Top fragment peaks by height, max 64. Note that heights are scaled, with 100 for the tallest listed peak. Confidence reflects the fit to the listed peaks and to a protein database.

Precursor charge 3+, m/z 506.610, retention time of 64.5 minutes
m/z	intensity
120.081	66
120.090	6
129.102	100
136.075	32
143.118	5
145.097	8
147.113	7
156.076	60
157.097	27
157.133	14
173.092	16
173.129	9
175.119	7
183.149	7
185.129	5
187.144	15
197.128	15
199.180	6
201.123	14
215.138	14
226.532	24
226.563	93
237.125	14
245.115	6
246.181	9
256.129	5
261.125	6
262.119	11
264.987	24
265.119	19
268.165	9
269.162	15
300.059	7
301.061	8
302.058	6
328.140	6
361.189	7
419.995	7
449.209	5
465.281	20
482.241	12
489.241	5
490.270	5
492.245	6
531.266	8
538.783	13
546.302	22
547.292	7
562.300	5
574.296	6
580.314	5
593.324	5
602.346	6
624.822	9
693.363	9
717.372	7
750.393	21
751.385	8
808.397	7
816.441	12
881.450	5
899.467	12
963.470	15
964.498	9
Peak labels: [(156.076, "y1"), (269.162, "y2"), (465.281, "y4"), (602.346, "y5"), (717.372, "y6"), (816.441, "y7"), (963.470, "y8"), (482.241, "y8^2"), (538.783, "y9^2"), (574.296, "y10^2"), (624.822, "y11^2"), (157.097, "b2"), (129.102, "a2")]
Candidate peptides:
  GVLTAIM(+15.99)VDHPVIH, probability 99%
Mods: oxidation on M7 | Intensity explained: 32% | Backbone bonds with an ion: 11 of 13 | From protein: Amidohydrolase (CBS1_09760, A0ABX5QU55) | Species: Fervidobacterium changbaicum | Cleavage: one end was not made by the enzyme | Order not fixed by the main ion series: G1-V2, P11-V12

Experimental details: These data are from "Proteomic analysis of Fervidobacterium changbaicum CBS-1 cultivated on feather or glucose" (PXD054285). Organism: Fervidobacterium changbaicum. Sample details: strain: CBS-1; genome: CP026721. Protein digestion was performed with trypsin. Data were collected on Orbitrap Exploris 480.